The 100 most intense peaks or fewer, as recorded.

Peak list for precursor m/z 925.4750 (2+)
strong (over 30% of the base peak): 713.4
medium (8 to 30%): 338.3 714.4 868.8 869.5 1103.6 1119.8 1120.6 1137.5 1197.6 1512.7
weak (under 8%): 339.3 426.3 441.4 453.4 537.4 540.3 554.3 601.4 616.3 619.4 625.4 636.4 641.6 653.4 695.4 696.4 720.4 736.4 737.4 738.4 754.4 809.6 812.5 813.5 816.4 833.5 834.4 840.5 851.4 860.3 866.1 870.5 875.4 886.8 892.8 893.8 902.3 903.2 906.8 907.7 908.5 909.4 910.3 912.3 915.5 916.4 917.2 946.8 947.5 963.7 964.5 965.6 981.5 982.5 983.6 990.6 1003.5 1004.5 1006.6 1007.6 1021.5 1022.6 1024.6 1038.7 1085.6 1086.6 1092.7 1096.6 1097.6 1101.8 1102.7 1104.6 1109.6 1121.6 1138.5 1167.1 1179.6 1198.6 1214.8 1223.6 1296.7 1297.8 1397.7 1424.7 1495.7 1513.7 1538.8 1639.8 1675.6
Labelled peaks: 338.3 [y2 +YR] | 713.4 [y5 +PYD] | 812.5 [y6 +V] | 869.5 [y7 +G] | 982.5 [y8 +L] | 1096.6 [y9 +N] | 1197.6 [y10 +T] | 1296.7 [y11 +V] | 653.4 [b6] | 981.5 [b9 +TNL] | 1137.5 [b11 +GV] | 1512.7 [b14 +PYD] | 963.7 [b9-H2O] | 1021.5 [b10-NH3] | 1119.8 [b11-H2O] | 1120.6 [b11-NH3] | 1495.7 [b14-NH3] | 868.8 [b8 or y15++] | 714.4 [y5 M+1] | 813.5 [y6 M+1] | 870.5 [y7 M+1] | 983.6 [y8 M+1] | 1022.6 [b10-NH3 M+1] | 1097.6 [y9 M+1] | 1121.6 [b11-NH3 M+1] | 1138.5 [b11 M+1] | 1198.6 [y10 M+1] | 1297.8 [y11 M+1] | 1513.7 [b14 M+1]
Potential peptides:
- LPTNQVTNLGVPYDYR (99%)
Modifications: none
Precursor error: -0.8 ppm

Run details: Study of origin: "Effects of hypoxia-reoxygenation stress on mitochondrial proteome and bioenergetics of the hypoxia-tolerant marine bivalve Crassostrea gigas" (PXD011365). The material is from Magallana gigas. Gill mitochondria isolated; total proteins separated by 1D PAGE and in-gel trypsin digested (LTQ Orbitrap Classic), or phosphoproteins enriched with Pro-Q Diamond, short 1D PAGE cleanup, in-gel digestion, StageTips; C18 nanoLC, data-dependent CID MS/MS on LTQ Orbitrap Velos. Conditions of this sample: material: gill mitochondria. Digestion of the proteins employed trypsin. Tandem mass spectra were obtained by CID. Fragment tolerance: 0.5 m/z.